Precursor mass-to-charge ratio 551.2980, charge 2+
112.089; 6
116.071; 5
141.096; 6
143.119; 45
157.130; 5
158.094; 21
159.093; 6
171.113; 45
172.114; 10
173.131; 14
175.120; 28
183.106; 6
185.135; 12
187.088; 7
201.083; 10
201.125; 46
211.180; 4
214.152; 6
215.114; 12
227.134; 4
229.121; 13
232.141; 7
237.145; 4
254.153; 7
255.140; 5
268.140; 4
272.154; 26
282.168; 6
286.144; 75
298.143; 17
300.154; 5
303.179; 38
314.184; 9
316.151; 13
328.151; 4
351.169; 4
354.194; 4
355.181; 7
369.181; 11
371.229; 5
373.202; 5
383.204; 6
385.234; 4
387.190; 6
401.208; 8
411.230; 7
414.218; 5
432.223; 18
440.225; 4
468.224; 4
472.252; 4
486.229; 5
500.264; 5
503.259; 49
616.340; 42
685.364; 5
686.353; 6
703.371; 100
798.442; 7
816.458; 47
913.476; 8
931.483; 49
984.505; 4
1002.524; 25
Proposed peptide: VADLSLAEAGR (confidence 0.99)
PTMs: none
Chemical formula: C46H80N14O17
Theoretical neutral mass: 1100.5826 Da
Precursor error: -1.0 ppm
Explained intensity: 76%
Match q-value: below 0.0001
Residues whose order the peaks leave open: none
Ion assignments: 175.120: y1, 232.141: y2, 303.179: y3, 432.223: y4, 503.259: y5, 616.340: y6, 703.371: y7, 816.458: y8, 931.483: y9, 1002.524: y10, 171.113: b2, 286.144: b3, 158.094: y1-NH3, 215.114: y2-NH3, 414.218: y4-H2O, 486.229: y5-NH3, 685.364: y7-H2O, 686.353: y7-NH3, 798.442: y8-H2O, 913.476: y9-H2O, 984.505: y10-H2O, 143.119: a2, 201.125: internal LS, 229.121: internal DL, 298.143: internal DLS-H2O, 300.154: internal ADL, 316.151: internal DLS, 387.190: internal ADLS, 401.208: internal SLAE

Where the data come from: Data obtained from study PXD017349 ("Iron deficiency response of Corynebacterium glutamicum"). This one is from Corynebacterium glutamicum ATCC 13032. Sample details: strain: ATCC 13032; genotype: wild type; material: cells; medium: glucose minimal medium; time: late exponential phase; treatment: regular iron; dose: 36 µM iron. Peptides were produced with trypsin as the protease. MS instrument: TripleTOF 6600.